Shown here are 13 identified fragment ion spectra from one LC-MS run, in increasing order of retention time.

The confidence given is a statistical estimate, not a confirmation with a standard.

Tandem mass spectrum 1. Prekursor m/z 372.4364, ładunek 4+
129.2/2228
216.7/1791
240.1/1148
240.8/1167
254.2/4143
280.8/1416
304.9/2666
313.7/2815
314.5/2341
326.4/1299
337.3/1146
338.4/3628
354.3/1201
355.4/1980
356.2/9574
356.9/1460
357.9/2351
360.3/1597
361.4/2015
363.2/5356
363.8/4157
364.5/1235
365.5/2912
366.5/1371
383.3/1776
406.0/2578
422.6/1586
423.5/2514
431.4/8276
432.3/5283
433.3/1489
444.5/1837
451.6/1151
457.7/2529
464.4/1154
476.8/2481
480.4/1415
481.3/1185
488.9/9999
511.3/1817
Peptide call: RPEKDWDKPC(+57.02)R
How sure: 99%
Modifications: carbamidomethylation on C10
Order not fixed by the main ion series: R1-P2, K8-R11
Interpreted peaks: 488.9 is y7++, 431.4 is y6++, 254.2 is b2, 338.4 is y5++, 313.7 is b5++, 129.2 is a1, 511.3 is b4, 383.3 is b3, 464.4 is b7++

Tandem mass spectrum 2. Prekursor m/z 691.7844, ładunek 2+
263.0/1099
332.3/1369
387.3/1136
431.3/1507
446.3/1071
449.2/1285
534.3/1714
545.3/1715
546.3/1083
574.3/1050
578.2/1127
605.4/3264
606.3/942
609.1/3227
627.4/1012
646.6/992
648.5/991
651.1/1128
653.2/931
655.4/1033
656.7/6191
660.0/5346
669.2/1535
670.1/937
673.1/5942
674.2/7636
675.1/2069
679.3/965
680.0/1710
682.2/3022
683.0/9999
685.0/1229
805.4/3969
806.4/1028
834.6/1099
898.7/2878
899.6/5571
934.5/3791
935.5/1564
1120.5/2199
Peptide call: M(+15.99)DGEELSAEEEK
How sure: 90%
Modifications: oxidation on M1
Order not fixed by the main ion series: M1-D2, G3-E4, L6-S7, E9-K12
Interpreted peaks: 683.0 is precursor-H2O++, 805.4 is y7, 934.5 is y8, 605.4 is y5, 1120.5 is y10, 534.3 is y4, 935.5 is y8 M+1, 431.3 is b4-H2O, 449.2 is b4, 387.3 is y3-H2O, 578.2 is b5, 263.0 is b2, 806.4 is y7 M+1, 606.3 is y5 M+1

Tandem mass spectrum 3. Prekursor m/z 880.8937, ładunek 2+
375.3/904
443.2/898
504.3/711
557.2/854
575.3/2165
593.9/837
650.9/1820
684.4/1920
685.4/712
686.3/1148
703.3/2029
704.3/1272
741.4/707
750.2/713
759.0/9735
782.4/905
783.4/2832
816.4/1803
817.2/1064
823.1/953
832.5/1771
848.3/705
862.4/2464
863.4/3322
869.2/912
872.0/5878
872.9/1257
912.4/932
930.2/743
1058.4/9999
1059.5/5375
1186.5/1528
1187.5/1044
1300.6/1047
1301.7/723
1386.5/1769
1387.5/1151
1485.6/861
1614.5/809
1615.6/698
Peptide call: (+42.01)-SDSENQPEKEAEVEK
How sure: 99%
Modifications: acetylation on the N-terminus
Order not fixed by the main ion series: S3-E4, N5-Q6, P7-E8, K9-A11
Interpreted peaks: 1058.4 is y9, 759.0 is y13++, 872.0 is precursor-H2O++, 1059.5 is y9 M+1, 783.4 is b7-NH3, 575.3 is y5 or b5, 703.3 is b6, 650.9 is y11++, 816.4 is y14++, 832.5 is y7, 1386.5 is b12, 1186.5 is b10 or y10, 1387.5 is b12 M+1, 686.3 is b6-NH3 or y6-H2O, 1300.6 is y11, 912.4 is b8-NH3, 782.4 is b7-H2O, 375.3 is y3, 443.2 is b4-H2O, 1485.6 is b13, 557.2 is b5-H2O or y5-H2O, 593.9 is y10++ or b10++, 1614.5 is b14, 1301.7 is y11 M+1, 504.3 is y4, 1615.6 is b14 M+1

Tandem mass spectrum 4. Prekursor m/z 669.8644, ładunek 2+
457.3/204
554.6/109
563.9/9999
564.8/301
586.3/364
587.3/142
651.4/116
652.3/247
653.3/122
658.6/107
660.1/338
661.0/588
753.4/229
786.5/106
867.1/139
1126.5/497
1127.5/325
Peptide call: LVPDQSLPNDLK
How sure: 90%
Modifications: none
Order not fixed by the main ion series: L1-V2, P3-L7, P8-K12
Interpreted peaks: 563.9 is y10++, 661.0 is precursor-H2O++, 1126.5 is y10, 586.3 is y5, 1127.5 is y10 M+1, 753.4 is b7, 587.3 is y5 M+1

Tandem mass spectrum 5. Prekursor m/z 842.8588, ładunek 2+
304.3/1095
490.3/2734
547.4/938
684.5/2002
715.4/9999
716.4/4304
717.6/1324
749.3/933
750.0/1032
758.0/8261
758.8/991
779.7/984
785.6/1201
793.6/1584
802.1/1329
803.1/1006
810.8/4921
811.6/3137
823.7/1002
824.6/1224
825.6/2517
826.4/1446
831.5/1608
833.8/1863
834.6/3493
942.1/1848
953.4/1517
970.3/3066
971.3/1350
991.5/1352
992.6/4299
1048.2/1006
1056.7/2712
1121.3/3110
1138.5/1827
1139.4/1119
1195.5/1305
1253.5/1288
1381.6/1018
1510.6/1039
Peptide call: VAFNDM(+15.99)M(+15.99)EPQWER
How sure: 99%
Modifications: oxidation on M6 and oxidation on M7
Order not fixed by the main ion series: M7-E8, P9-Q10
Interpreted peaks: 715.4 is y5, 758.0 is y11++, 716.4 is y5 M+1, 970.3 is b8, 490.3 is y3, 684.5 is y10++, 833.8 is precursor-H2O++, 1138.5 is y8, 793.6 is y12++, 953.4 is b8-NH3, 991.5 is y7, 971.3 is b8 M+1, 1195.5 is b10, 1253.5 is y9, 1139.4 is y8 M+1, 304.3 is y2, 1510.6 is b12, 1381.6 is b11, 547.4 is b5

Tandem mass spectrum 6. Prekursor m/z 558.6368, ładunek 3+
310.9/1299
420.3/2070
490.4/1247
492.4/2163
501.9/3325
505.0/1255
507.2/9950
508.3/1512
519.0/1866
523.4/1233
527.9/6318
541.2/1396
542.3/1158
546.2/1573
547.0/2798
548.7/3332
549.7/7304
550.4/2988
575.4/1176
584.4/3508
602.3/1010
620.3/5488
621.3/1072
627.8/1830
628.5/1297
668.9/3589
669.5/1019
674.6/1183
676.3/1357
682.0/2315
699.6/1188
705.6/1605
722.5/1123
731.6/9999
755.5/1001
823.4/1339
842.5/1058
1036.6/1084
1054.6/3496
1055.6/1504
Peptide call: VILKDIEDGAISSEGK
How sure: 90%
Modifications: none
Order not fixed by the main ion series: V1-I2, L3-G9, S13-K16
Interpreted peaks: 731.6 is y14++, 507.2 is y5, 527.9 is b10++, 620.3 is y6, 584.4 is b11++, 1054.6 is b10, 492.4 is b9++, 420.3 is y4, 519.0 is b10-H2O++, 627.8 is b12++, 508.3 is y5 M+1, 1055.6 is b10 M+1, 310.9 is y6++, 575.4 is b11-H2O++, 722.5 is y14-H2O++, 1036.6 is b10-H2O, 621.3 is y6 M+1, 755.5 is b15-H2O++

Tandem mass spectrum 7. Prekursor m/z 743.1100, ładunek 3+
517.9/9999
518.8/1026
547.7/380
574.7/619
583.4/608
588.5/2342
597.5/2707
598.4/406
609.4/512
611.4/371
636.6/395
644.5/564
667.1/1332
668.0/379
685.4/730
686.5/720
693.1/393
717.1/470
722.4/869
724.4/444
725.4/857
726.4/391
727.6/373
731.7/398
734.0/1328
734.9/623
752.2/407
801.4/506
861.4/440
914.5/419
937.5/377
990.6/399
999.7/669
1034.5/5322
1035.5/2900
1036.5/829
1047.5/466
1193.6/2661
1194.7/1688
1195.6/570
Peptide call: KPVVLVGSQATLPPVPVEQLR
How sure: 90%
Modifications: none
Order not fixed by the main ion series: K1-L12, P14-P16, V17-R21
Interpreted peaks: 517.9 is y9++, 1034.5 is y9, 1035.5 is y9 M+1, 597.5 is b12++, 1193.6 is b12, 588.5 is b12-H2O++, 1194.7 is b12 M+1, 644.5 is y5, 937.5 is y8

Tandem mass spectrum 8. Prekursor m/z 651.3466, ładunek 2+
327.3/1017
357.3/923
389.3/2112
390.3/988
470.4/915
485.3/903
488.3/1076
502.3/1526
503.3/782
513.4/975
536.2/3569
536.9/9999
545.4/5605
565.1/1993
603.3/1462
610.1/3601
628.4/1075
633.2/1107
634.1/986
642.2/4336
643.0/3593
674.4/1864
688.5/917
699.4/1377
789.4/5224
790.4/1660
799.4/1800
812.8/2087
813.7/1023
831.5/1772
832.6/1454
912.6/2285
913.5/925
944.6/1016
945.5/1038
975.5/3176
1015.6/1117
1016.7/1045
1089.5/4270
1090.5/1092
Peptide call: VLNWDADTIVR
How sure: 99%
Modifications: none
Order not fixed by the main ion series: V1-L2, T8-R11
Interpreted peaks: 545.4 is y9++, 789.4 is y7, 642.2 is precursor-H2O++, 1089.5 is y9, 975.5 is y8, 674.4 is y6, 790.4 is y7 M+1, 603.3 is y5, 699.4 is b6, 1090.5 is y9 M+1, 488.3 is y4, 628.4 is b5, 327.3 is b3, 513.4 is b4, 470.4 is y4-H2O, 485.3 is a4

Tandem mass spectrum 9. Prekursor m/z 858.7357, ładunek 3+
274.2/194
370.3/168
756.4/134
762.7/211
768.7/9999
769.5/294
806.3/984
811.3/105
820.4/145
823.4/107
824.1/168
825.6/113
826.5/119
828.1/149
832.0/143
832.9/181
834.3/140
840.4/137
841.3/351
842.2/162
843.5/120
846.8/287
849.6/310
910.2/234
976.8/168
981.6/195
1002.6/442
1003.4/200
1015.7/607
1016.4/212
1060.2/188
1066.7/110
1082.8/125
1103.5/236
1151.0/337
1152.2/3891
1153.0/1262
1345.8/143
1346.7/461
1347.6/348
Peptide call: GTIPSDGQYITDEIGSGHDEIDVR
How sure: 90%
Modifications: none
Order not fixed by the main ion series: G1-T2, S5-D6, G7-Q8, Y9-G17, H18-D22, V23-R24
Interpreted peaks: 768.7 is y21+++, 1152.2 is y21++, 806.3 is y22+++, 1015.7 is b10-NH3, 1002.6 is y18++, 1151.0 is b22++, 846.8 is b17++, 1103.5 is y20++, 910.2 is y16++

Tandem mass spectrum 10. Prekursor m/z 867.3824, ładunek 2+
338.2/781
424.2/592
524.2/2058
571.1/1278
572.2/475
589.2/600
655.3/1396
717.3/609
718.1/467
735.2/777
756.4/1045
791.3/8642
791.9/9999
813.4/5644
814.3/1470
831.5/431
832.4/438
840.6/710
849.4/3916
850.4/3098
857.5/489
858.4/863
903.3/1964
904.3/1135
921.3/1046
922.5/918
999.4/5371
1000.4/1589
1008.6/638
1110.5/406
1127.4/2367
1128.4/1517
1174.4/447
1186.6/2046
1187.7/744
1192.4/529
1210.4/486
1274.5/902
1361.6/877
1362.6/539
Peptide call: ENESFQWGTMSVYR
How sure: 99%
Modifications: none
Order not fixed by the main ion series: E1-E3, S11-V12, Y13-R14
Interpreted peaks: 813.4 is y7, 999.4 is y8, 1127.4 is y9, 524.2 is y4, 903.3 is b7-H2O, 1000.4 is y8 M+1, 1128.4 is y9 M+1, 814.3 is y7 M+1, 655.3 is y5, 921.3 is b7, 756.4 is y6, 1274.5 is y10, 1361.6 is y11, 858.4 is precursor-H2O++, 338.2 is y2, 735.2 is b6, 717.3 is b6-H2O, 589.2 is b5-H2O, 1362.6 is y11 M+1, 1192.4 is b10-H2O, 1210.4 is b10, 1110.5 is y9-NH3

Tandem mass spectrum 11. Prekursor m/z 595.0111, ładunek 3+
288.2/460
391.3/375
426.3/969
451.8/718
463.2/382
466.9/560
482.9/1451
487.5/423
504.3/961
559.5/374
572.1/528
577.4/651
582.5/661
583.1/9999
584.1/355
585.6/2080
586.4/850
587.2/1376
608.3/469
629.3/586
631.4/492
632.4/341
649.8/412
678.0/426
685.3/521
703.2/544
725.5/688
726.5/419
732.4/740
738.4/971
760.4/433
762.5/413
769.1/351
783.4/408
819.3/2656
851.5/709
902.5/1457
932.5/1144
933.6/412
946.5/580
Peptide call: DIKPGNLLLSTEEILK
How sure: 90%
Modifications: none
Order not fixed by the main ion series: D1-L7, E12-I14, L15-K16
Interpreted peaks: 819.3 is y7, 482.9 is b9++, 932.5 is y8, 738.4 is b7, 426.3 is b8++ or a4, 732.4 is y6, 851.5 is b8, 946.5 is b9-H2O, 466.9 is y8++, 631.4 is y5, 608.3 is b6-NH3, 762.5 is b14++, 933.6 is y8 M+1

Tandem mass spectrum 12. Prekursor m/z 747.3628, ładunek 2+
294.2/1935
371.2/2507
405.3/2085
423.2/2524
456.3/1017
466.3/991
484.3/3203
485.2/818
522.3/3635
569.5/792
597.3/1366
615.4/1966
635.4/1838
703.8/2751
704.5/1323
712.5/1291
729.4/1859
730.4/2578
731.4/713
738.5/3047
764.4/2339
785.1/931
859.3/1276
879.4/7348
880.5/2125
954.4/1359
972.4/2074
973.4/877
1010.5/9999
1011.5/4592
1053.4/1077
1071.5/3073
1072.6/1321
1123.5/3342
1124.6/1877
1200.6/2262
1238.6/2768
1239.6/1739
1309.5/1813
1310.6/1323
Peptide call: SPADLMDELVEFK
How sure: 99%
Modifications: none
Order not fixed by the main ion series: F12-K13
Interpreted peaks: 1010.5 is y8, 879.4 is y7, 1011.5 is y8 M+1, 522.3 is y4, 1123.5 is y9, 484.3 is b5, 1071.5 is b10, 738.5 is precursor-H2O++, 1238.6 is y10, 703.8 is y12++, 730.4 is b7, 423.2 is y3, 371.2 is b4, 764.4 is y6, 1200.6 is b11, 880.5 is y7 M+1, 405.3 is y3-H2O, 972.4 is b9, 615.4 is b6, 294.2 is y2, 1124.6 is y9 M+1, 635.4 is y5, 1309.5 is y11, 1239.6 is y10 M+1, 597.3 is b6-H2O, 954.4 is b9-H2O, 1310.6 is y11 M+1, 1072.6 is b10 M+1, 859.3 is b8, 1053.4 is b10-H2O, 456.3 is a5, 466.3 is b5-H2O, 973.4 is b9 M+1, 485.2 is b5 M+1, 731.4 is b7 M+1

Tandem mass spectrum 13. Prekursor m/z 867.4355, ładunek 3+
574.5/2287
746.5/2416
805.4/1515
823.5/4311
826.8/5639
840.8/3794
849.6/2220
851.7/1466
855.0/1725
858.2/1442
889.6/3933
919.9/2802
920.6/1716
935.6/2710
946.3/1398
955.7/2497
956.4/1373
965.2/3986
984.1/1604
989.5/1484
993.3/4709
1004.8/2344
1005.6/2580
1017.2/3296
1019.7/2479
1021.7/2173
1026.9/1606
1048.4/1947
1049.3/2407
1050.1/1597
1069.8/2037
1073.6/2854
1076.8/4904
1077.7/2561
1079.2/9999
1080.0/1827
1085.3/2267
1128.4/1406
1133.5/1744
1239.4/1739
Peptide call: IYFGDNIPSMFMDPLITAAASAVR
How sure: 90%
Modifications: none
Order not fixed by the main ion series: I1-N6, S9-D13, P14-I16, T17-A18, S21-R24
Interpreted peaks: 823.5 is b7, 889.6 is y17++, 840.8 is y16++, 955.7 is y10-NH3, 746.5 is y8, 574.5 is y6, 1085.3 is b20++, 1069.8 is y11, 920.6 is b8, 805.4 is b7-H2O, 989.5 is b9-H2O, 946.3 is y18++

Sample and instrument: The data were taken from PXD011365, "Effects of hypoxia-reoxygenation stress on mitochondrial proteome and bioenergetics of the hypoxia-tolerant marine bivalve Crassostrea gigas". Origin (species): Magallana gigas. Sample conditions: material: gill mitochondria; extract: phosphoprotein-enriched mitochondrial proteins. enzyme=trypsin. Fragmentation technique: CID. Expect fragment mass errors of up to 0.5 m/z.